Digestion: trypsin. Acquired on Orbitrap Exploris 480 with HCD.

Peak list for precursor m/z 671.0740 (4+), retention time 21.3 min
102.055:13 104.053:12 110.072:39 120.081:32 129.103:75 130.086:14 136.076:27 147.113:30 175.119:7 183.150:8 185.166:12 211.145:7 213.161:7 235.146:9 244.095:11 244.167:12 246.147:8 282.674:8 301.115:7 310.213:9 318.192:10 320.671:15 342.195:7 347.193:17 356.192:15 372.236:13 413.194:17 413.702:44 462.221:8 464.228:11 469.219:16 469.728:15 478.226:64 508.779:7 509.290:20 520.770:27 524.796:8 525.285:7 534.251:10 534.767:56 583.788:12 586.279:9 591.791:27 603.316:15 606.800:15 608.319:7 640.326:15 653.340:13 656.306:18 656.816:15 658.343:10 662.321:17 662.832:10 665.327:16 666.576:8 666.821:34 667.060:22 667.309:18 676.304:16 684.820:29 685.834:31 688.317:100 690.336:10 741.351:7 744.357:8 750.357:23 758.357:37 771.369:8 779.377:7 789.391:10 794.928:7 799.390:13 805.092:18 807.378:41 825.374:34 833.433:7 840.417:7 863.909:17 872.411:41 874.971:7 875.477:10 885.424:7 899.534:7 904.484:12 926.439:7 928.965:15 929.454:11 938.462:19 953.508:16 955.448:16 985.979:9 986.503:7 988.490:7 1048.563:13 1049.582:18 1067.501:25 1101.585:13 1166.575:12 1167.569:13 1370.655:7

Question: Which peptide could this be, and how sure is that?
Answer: RSKHMADEINEGFVEIHPEDAEK (confident)

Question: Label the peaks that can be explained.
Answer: y1 (147.113), y3 (347.193), y4 (462.221), y6 (688.317), y7 (825.374), y7(2+) (413.194), y8 (938.462), y8(2+) (469.728), y9 (1067.501), y9(2+) (534.251), y10 (1166.575), y10(2+) (583.788), y12 (1370.655), y12(2+) (685.834), y13(2+) (750.357), y14(2+) (807.378), y15(2+) (863.909), b3 (372.236), b4 (509.290), b5 (640.326), b5(2+) (320.671), b6(2+) (356.192), b7(2+) (413.702), b8 (955.448), b8(2+) (478.226), b9(2+) (534.767), b10(2+) (591.791), b11(2+) (656.306), b12(2+) (684.820), b13(2+) (758.357), b15(2+) (872.411), b16(2+) (928.965), b17(3+) (665.327), y1-H2O (129.103), y1-NH3 (130.086), y13-H2O(2+) (741.351), b4-H2O(2+) (246.147), b8-H2O(2+) (469.219), b12-NH3(2+) (676.304), b17-H2O(2+) (988.490), precursor-H2O(4+) (666.576), precursor-NH3(4+) (666.821), internal-NE (244.095), internal-NEG (301.115), immonium E (102.055), immonium M (104.053), immonium H (110.072), immonium F (120.081), y10 isotope (1167.569)

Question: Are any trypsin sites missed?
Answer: The number of missed sites is 2: after R1 and K3.

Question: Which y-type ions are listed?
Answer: y1, y3, y4, y6, y7, y8, y9, y10, y12, y13, y14 and y15.